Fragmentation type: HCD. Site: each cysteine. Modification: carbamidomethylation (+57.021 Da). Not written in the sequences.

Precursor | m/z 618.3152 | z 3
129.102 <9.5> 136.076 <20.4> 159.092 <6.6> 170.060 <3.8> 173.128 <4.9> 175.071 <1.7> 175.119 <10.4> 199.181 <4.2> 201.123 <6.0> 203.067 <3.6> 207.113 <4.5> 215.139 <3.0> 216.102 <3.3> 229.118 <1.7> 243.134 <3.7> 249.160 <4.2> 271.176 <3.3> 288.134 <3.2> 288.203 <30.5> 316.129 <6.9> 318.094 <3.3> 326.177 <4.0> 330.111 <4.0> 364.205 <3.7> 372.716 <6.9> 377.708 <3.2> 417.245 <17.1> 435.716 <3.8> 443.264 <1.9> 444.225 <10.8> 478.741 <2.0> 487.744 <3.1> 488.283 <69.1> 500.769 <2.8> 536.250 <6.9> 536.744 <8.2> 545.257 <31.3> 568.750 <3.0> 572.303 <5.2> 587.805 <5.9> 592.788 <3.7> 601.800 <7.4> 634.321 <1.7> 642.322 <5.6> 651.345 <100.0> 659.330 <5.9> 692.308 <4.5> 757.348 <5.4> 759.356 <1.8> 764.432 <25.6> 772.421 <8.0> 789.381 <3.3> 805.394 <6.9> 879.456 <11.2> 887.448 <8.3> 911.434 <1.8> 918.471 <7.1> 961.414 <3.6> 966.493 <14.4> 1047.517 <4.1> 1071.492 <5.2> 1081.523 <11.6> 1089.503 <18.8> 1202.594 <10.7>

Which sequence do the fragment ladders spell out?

The precursor has m/z 618.3152 and charge 3+, which gives a neutral mass of 1851.924 Da.

y series, read from the C-terminus, beginning at water plus a proton (19.018):
y1 175.119: +156.101 = R
y2 288.203: +113.084 = L/I
y3 417.245: +129.042 = E
y4 488.283: +71.038 = A
y5 651.345: +163.062 = Y
y6 764.432: +113.087 = L/I
y7 879.456: +115.024 = D
y8 966.493: +87.037 = S
y9 1081.523: +115.030 = D
Delta (MH+ - last y): 771.41 = a gap of unknown composition

b series | from N-terminus | start H+ (1.007):
b? 443.264: +442.257 = a gap of unknown composition
b? 572.303: +129.039 = E
b? 659.330: +87.027 = S
b? 772.421: +113.091 = L/I
b? 887.448: +115.027 = D
b? 1089.503: +202.055 = a gap (could be D + S, in either order)
b? 1202.594: +113.091 = L/I

Result: {442.257}ESLDSDLYAELR, incomplete where a mass is shown. Leu and Ile weigh the same, so both are written L.

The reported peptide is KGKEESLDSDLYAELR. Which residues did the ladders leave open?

- KGKE: calculated 442.254, observed 442.257
The peptide's calculated mass is 1851.921 Da.

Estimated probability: 99%
Annotated peaks:
ion	m/z
Imm-Y	136.076
internal SL-CO	173.128
internal DS-CO	175.071
y1	175.119
internal SL	201.123
internal DS	203.067
internal EL-CO	215.139
internal LD	229.118
internal EL	243.134
y2-NH3	271.176
y2	288.203
internal DSD	318.094
y5²⁺	326.177
b7-H2O²⁺	377.708
y3	417.245
b8-NH3²⁺	435.716
b4	443.264
b8²⁺	444.225
b9-H2O²⁺	478.741
b9²⁺	487.744
y4	488.283
b10-H2O²⁺	536.250
b10-NH3²⁺	536.744
b10²⁺	545.257
b5	572.303
b11-H2O²⁺	592.788
b11²⁺	601.800
y5-NH3	634.321
y5	651.345
b6	659.330
y6	764.432
b7	772.421
y7	879.456
b8	887.448
y8	966.493
b10-H2O	1071.492
y9	1081.523
b10	1089.503
b11	1202.594